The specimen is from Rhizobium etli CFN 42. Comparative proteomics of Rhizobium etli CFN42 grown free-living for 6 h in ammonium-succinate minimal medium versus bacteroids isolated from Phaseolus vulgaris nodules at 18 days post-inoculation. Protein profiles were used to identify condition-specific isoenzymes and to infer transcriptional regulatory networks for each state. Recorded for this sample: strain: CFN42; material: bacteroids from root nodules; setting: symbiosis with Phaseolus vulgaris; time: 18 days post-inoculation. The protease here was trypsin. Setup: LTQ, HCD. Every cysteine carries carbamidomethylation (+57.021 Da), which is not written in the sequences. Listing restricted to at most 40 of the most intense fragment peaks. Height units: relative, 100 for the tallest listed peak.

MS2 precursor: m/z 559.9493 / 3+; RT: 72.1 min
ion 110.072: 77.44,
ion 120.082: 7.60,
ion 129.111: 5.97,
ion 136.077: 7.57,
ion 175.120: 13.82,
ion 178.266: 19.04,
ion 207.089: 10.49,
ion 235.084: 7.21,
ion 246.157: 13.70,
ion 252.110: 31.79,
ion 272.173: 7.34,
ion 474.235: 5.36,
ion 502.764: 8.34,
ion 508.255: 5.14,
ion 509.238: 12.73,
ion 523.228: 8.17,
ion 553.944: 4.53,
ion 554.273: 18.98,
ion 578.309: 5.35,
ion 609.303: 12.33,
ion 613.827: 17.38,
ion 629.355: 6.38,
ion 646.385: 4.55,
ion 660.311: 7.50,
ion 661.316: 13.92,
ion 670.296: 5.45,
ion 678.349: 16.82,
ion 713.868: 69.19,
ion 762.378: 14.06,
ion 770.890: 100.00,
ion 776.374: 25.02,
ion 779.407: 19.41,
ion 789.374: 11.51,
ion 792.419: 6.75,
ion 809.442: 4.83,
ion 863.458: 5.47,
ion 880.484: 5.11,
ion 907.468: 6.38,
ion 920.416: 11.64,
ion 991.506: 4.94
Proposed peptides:
  HNAEAFQAYAFRPR	very high
Modified residues: none | Chemical formula: C76H108N24O20 | Monoisotopic mass: 1676.8172 Da | Mass error: +5.3 ppm | Protein match: L-lactate dehydrogenase (Cytochrome) protein (lldD2, Q2K947) | Position in protein: 52-65 | Species: Rhizobium etli | Neutral mass: 1676.826 Da | Residues whose order the peaks leave open: A10-R12
Peak identities: 175.120 is y1; 272.173 is y2; 646.385 is y5; 809.442 is y6; 880.484 is y7; 578.309 is y9++; 613.827 is y10++; 678.349 is y11++; 713.868 is y12++; 770.890 is y13++; 252.110 is b2; 523.228 is b5; 670.296 is b6; 629.355 is y5-NH3; 792.419 is y6-NH3; 863.458 is y7-NH3; 991.506 is y8-NH3; 762.378 is y13-NH3++; 235.084 is b2-NH3; 553.944 is precursor-H2O+++; 554.273 is precursor-NH3+++; 110.072 is immonium H; 120.082 is immonium F; 136.077 is immonium Y
Apparently also in the isolation window: NPQGITFDAR (2+, m/z 559.79): 246.157 is y2; 508.255 is y4; 609.303 is y5; 779.407 is y7; 907.468 is y8